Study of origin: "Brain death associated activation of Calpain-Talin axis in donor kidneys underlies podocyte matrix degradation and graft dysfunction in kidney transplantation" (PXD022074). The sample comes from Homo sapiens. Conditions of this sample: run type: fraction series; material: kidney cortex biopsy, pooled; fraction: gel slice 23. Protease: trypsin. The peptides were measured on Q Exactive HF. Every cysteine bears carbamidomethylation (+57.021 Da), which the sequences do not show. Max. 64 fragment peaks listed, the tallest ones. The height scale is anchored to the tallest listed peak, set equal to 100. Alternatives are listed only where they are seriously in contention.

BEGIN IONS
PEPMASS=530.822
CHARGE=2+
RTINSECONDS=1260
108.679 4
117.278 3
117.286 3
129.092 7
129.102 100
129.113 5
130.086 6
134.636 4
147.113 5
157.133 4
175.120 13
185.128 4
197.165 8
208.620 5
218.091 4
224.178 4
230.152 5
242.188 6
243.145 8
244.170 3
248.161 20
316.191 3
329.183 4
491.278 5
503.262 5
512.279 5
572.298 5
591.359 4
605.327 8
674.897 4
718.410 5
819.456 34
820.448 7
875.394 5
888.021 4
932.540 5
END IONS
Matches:
1. KITINKDTK (confidence 99%)
PTMs: none
Monoisotopic mass: 1059.6288 Da
Cleavages seen: 7 of 8
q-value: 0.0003
Order taken from the database: K6-D7
Fragment matches:
ion	m/z
y1	147.113
y2	248.161
y4	491.278
y5	605.327
y6	718.410
y7	819.456
y8	932.540
b2	242.188
y1-H2O	129.102
y1-NH3	130.086
y2-H2O	230.152
b2-H2O	224.178
internal-TIN	329.183